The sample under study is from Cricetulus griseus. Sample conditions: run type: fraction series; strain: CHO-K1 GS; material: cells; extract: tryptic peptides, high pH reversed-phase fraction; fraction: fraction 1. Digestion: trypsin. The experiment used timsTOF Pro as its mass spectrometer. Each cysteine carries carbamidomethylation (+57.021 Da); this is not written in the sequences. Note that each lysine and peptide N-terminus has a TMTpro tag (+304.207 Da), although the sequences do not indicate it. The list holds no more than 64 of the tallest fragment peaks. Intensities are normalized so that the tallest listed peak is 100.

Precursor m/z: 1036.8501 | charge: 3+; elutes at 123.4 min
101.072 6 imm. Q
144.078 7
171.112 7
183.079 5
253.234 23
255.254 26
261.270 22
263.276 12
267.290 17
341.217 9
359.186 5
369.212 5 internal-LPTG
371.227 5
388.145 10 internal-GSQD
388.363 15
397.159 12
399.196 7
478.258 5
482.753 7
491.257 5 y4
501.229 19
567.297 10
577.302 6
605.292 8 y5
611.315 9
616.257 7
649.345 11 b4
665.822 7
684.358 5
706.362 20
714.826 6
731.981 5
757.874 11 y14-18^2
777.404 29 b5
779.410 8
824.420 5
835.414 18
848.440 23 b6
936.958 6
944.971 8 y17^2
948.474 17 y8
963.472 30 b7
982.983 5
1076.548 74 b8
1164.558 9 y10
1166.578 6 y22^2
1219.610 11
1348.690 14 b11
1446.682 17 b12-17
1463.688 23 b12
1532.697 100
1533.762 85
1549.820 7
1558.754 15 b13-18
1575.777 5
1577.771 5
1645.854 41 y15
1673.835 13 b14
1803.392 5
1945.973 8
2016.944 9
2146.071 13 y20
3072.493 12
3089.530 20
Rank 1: TGDAQADIGSQDLPTGLSELETNTSQR
Reliability: 98%
Alternatives: -
Modified residues: only the fixed ones; Elemental formula: C121[13C]7H211N35[15N]2O52; Error: +3.4 ppm; Share of listed intensity explained: 40%; Bonds covered: 13 of 26; Neutral mass: 3107.528 Da